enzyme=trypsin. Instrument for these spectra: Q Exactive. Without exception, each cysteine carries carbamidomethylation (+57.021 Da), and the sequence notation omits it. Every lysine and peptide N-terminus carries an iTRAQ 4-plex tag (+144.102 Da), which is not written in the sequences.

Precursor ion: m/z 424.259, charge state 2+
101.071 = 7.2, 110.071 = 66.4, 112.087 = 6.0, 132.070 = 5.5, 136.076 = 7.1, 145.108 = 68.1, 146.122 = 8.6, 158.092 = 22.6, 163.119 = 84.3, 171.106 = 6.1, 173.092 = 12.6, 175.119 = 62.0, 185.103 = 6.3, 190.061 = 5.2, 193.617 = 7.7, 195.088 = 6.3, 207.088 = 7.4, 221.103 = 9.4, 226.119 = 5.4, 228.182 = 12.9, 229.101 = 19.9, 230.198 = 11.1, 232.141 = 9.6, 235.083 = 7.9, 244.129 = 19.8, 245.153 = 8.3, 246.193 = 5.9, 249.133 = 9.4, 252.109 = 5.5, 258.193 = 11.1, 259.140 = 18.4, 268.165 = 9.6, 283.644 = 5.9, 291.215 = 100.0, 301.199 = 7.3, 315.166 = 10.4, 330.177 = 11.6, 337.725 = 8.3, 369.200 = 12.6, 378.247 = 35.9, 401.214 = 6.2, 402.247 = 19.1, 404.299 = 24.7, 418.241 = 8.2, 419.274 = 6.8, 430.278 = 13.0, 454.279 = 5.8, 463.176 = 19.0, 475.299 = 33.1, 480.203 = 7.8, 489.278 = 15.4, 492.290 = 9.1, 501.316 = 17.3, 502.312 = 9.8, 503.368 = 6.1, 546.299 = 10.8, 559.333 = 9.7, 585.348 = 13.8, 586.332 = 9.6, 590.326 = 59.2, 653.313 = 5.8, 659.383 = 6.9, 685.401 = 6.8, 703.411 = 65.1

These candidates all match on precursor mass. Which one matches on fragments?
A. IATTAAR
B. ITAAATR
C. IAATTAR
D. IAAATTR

Choose B, ITAAATR. b and y ions with a match: 5 for A, 7 for B, 4 for C and 3 for D.

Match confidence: high, 99%
Assignments: imm(R-17) (112.087), intact tag (145.108), y1-17 (158.092), y1 (175.119), internal TAA-18 (226.119), a1 (230.198), internal TAA (244.129), b1 (258.193), y2-17 (259.140), internal TAAA (315.166), y3-17 (330.177), y4-17 (401.214), y4 (418.241), b3 (430.278), y5 (489.278), b4 (501.316), y6 (590.326)